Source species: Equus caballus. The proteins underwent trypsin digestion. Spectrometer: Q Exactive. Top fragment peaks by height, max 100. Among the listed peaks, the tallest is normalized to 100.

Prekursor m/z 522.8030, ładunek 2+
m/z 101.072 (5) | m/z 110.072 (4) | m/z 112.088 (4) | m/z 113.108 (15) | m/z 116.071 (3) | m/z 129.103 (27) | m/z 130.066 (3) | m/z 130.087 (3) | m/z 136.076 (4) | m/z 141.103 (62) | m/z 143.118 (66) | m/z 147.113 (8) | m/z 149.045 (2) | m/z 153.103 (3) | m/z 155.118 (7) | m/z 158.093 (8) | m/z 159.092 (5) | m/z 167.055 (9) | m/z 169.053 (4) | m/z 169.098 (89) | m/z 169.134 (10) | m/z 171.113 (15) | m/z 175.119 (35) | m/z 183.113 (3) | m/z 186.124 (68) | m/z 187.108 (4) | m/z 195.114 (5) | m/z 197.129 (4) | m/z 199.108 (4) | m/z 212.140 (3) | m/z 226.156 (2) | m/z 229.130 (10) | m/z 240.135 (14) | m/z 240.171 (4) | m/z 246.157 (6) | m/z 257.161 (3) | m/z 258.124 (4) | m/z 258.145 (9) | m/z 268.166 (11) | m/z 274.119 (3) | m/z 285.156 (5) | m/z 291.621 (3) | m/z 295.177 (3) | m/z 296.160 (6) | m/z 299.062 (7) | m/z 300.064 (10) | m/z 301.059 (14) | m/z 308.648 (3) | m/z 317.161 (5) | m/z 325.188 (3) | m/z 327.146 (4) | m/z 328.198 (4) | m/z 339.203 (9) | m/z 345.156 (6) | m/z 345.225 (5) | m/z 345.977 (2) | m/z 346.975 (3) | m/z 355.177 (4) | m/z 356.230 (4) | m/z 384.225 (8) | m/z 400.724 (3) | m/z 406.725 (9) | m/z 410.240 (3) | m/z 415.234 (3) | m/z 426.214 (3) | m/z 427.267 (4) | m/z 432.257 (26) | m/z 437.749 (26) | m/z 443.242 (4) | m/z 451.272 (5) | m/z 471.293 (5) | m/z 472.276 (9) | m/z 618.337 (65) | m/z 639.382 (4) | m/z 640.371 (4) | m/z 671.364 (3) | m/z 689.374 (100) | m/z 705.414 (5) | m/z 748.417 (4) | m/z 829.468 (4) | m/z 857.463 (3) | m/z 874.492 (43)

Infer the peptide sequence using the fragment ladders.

Charge 2+ and m/z 522.8030 put the neutral mass of the precursor at 1043.591 Da.

y series, read from the C-terminus, beginning at water plus a proton (19.018):
y1 175.119: +156.101 = R
y2 246.157: +71.038 = A
y3 345.225: +99.068 = V
y4 432.257: +87.032 = S
y5 618.337: +186.080 = W
y6 689.374: +71.037 = A
y7 874.492: +185.118 = K(+57.02)
The whole peptide (MH+) lies 170.11 above the last y ion, matching a gap consistent with A + V, or G + L/I

b series from the N-terminal end, starting value H+ (1.007):
b2 171.113: +170.106 = a gap consistent with A + V, or G + L/I
b3 356.230: +185.117 = K(+57.02)
b4 427.267: +71.037 = A

Result: <170.106>K(+57.02)AWSVAR, incomplete where a mass is shown.

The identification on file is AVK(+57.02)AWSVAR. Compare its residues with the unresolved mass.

170.106 = AV (calculated 170.106)
The peptide's calculated mass is 1043.588 Da.

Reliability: probable, 90%
Peak annotations: imm. R-NH3 at 112.088, a2 at 143.118, b2-H2O at 153.103, y1-NH3 at 158.093, imm. W at 159.092, internal SV-H2O at 169.098, b2 at 171.113, y1 at 175.119, internal SV at 187.108, y2-NH3 at 229.130, internal SVA-H2O at 240.135, y2 at 246.157, internal K(+57.02)A at 257.161, internal AW at 258.124, internal SVA at 258.145, internal WS at 274.119, internal AWS-H2O at 327.146, y3-NH3 at 328.198, b3-NH3 at 339.203, internal AWS at 345.156, y3 at 345.225, b3 at 356.230, b4-NH3 at 410.240, y4-NH3 at 415.234, b4 at 427.267, y4 at 432.257, y7++ at 437.749, internal K(+57.02)AW at 443.242, y5 at 618.337, y6-H2O at 671.364, y6 at 689.374, y7-NH3 at 857.463, y7 at 874.492